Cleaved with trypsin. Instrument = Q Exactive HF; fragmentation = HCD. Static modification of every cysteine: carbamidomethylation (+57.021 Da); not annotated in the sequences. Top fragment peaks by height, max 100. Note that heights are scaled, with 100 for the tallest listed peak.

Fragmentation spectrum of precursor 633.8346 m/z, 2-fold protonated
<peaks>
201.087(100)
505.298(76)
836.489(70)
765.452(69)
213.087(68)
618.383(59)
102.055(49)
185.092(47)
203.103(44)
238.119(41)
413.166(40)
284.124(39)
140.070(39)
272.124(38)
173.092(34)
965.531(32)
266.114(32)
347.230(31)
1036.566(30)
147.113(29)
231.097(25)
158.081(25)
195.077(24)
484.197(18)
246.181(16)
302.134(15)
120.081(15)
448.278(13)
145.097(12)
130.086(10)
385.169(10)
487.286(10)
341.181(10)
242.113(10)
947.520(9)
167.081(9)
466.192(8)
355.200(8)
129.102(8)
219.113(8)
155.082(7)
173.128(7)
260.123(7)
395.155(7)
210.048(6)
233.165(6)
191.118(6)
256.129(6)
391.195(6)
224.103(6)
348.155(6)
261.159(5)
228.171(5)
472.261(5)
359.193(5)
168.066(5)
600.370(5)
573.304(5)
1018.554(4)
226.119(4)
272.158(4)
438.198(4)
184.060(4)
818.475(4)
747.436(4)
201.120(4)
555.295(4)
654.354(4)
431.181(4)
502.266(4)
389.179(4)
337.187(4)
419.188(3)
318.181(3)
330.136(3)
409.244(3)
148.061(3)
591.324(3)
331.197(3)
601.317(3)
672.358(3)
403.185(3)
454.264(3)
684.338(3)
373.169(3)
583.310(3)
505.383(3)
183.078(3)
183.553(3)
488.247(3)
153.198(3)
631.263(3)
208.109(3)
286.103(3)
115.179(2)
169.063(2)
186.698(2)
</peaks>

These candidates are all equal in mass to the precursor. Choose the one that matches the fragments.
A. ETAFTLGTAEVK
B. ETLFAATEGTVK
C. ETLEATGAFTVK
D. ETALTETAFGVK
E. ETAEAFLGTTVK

The answer is E. Matched b and y ions stand at 7 for A, 5 for B, 5 for C, 6 for D and 13 for E.

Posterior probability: 0.99
Fragment annotation: {"102.06": "a1", "120.08": "F immonium", "129.10": "y1-H2O", "130.09": "y1-NH3", "145.10": "TA-CO internal", "147.11": "y1", "155.08": "TA-H2O internal", "173.09": "TA internal", "183.08": "AE-H2O internal", "191.12": "AF-CO internal", "201.09": "AE internal", "203.10": "a2", "213.09": "b2-H2O", "219.11": "AF internal", "228.17": "y2-H2O", "231.10": "b2", "233.17": "FL-CO internal", "242.11": "GTT-H2O internal", "246.18": "y2", "260.12": "GTT internal", "261.16": "FL internal", "272.12": "AEA internal", "284.12": "b3-H2O", "302.13": "b3", "318.18": "FLG internal", "347.23": "y3", "348.16": "EAF internal", "359.19": "GTTV internal", "373.17": "TAEA internal", "403.19": "a4", "413.17": "b4-H2O", "431.18": "b4", "448.28": "y4", "487.29": "y5-H2O", "505.30": "y5", "600.37": "y6-H2O", "618.38": "y6", "747.44": "y7-H2O", "765.45": "y7", "818.48": "y8-H2O", "836.49": "y8", "947.52": "y9-H2O", "965.53": "y9", "1018.55": "y10-H2O", "1036.57": "y10"}